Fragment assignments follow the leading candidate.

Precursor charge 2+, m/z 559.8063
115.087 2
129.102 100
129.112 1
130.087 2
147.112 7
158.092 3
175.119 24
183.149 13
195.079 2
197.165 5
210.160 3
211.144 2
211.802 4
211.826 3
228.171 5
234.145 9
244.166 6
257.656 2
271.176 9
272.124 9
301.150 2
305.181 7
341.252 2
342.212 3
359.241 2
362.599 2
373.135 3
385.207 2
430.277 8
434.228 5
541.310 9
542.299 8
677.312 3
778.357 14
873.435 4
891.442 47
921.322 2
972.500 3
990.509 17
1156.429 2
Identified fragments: y1-H2O (129.10); y1-NH3 (130.09); y1 (147.11); b2-H2O (210.16); b2-NH3 (211.14); b2 (228.17); y2 (234.15); y3 (305.18); b3 (341.25); internal NEE (373.14); y4 (434.23); y6 (677.31); y7 (778.36); y8-H2O (873.44); y8 (891.44); b9 (972.50); y9 (990.51)
Putative peptide: KVLTNEEASK - 99%
Modified residues: none
Calculated mass: 1117.5979 Da
Mass error: +0.1 ppm
Backbone bonds with an ion: 8 of 9
Stretches of unproven order: N5-E6

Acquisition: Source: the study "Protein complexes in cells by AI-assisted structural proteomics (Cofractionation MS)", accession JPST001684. The sample under study is from Bacillus subtilis subsp. subtilis str. 168. Recorded for this sample: strain: 168. Enzyme used for proteolysis: trypsin. The instrument used was Q Exactive.